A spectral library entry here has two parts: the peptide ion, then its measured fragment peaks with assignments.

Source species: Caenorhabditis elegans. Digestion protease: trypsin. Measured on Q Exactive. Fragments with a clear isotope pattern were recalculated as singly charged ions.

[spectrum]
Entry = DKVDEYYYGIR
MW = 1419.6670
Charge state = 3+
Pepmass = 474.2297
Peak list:
147.112: 29.1
159.077: 15.0
159.091: 7.3
171.113: 6.3
173.128: 9.9
175.119: 53.9 (y(1))
197.127: 8.6
199.108: 26.4
201.124: 24.2
242.148: 5.4
260.113: 63.7
260.197: 8.3
267.109: 9.3
274.186: 12.0
299.138: 7.3
317.217: 8.1
325.180: 5.2
342.131: 8.7
345.225: 46.3 (y(3))
353.956: 4.9
361.247: 5.8
372.198: 9.9
415.244: 9.1
443.235: 31.3
483.750: 20.9
508.287: 100.0 (y(4))
558.314: 5.6
587.266: 24.9 (b(5))
594.376: 6.1
607.381: 6.6
642.217: 6.3
671.350: 24.5 (y(5))
700.390: 28.6
747.390: 5.4
829.429: 21.5
932.428: 5.3
992.889: 6.9
993.638: 5.8
1179.638: 28.2
1319.656: 39.8
Reliability: confident